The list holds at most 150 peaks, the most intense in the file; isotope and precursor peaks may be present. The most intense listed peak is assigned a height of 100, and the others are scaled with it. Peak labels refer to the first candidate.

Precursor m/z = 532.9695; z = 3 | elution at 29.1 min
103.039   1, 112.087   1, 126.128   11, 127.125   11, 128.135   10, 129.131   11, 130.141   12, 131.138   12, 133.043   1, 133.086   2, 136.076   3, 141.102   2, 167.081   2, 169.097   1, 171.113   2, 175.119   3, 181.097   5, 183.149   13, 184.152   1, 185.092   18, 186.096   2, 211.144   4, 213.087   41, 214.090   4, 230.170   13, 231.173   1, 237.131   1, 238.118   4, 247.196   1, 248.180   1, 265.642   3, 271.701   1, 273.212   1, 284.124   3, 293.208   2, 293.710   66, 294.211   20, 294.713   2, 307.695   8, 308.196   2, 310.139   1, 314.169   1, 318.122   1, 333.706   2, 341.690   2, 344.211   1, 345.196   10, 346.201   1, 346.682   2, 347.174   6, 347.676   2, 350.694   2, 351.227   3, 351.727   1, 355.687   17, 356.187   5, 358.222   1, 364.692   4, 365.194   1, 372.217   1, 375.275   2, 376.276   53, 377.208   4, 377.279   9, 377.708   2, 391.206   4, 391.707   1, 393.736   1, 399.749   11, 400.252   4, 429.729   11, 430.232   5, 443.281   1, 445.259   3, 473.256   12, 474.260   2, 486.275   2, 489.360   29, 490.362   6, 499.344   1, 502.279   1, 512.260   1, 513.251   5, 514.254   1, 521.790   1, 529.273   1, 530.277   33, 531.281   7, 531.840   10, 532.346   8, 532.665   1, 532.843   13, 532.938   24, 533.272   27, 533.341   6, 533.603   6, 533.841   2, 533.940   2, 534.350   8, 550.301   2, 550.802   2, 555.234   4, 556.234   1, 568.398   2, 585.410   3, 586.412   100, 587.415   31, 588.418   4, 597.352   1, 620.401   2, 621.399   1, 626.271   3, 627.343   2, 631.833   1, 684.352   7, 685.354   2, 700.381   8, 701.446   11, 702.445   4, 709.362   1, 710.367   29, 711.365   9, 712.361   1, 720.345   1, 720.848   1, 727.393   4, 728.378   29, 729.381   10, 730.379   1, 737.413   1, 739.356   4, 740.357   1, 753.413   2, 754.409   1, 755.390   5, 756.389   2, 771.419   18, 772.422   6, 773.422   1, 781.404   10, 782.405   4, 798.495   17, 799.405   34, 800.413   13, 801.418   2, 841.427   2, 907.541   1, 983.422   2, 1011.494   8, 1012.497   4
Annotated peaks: y1 (376.28), y2 (489.36), y3 (586.41), y3++ (293.71), y4 (701.45), y4++ (351.23), y5 (798.50), y5++ (399.75), b1 (345.20), b2 (473.26), b3 (530.28), b5 (728.38), b8 (1011.49), y3-H2O (568.40), b3-NH3 (513.25), b5-H2O (710.37), b6-H2O (781.40), a2 (445.26), a3 (502.28), a5 (700.38), AP-CO internal (141.10), AP internal (169.10), PL-CO internal (183.15), PD-CO internal (185.09), PL internal (211.14), PD internal (213.09), APD internal (284.12), PDP internal (310.14), tag ion (230.17), reporter (126.13), reporter (127.13), reporter (128.14), reporter (129.13), reporter (130.14), reporter (131.14), PL-CO internal isotope (184.15), PD-CO internal isotope (186.10), PD internal isotope (214.09), tag ion isotope (231.17), y3++ isotope (294.21), y3++ 2nd isotope (294.71), b1 isotope (346.20), y4++ isotope (351.73), y1 isotope (377.28), y5++ isotope (400.25), b2 isotope (474.26), y2 isotope (490.36), b3-NH3 isotope (514.25), b3 isotope (531.28), y3 isotope (587.42), y3 2nd isotope (588.42), y4 isotope (702.45), b5-H2O isotope (711.37), b5-H2O 2nd isotope (712.36), b5 isotope (729.38), b5 2nd isotope (730.38), b6-H2O isotope (782.41), b8 isotope (1012.50)
Peptide candidates: {"[+229.1629]-DQGPTAPDPLK[+229.1629]": "very high"}
Modified residues: a TMT 6/10/11-plex tag on the N-terminus and a TMT 6/10/11-plex tag on K11; Elemental formula: C65[13C]8H119N15[15N]2O22; Bonds covered: 9 of 10; Protein's organism: Mus musculus; Precursor neutral mass: 1595.887 Da
Likely also present: [+229.1629]-RLDEDLAGYC[+57.0215]R [z=3] - y1 (175.12), y4 (555.23), y5 (626.27), y6 (739.36), y8 (983.42)

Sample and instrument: Taxonomy: Mus musculus. Protease for the digest: trypsin. Analysis was carried out on Q Exactive.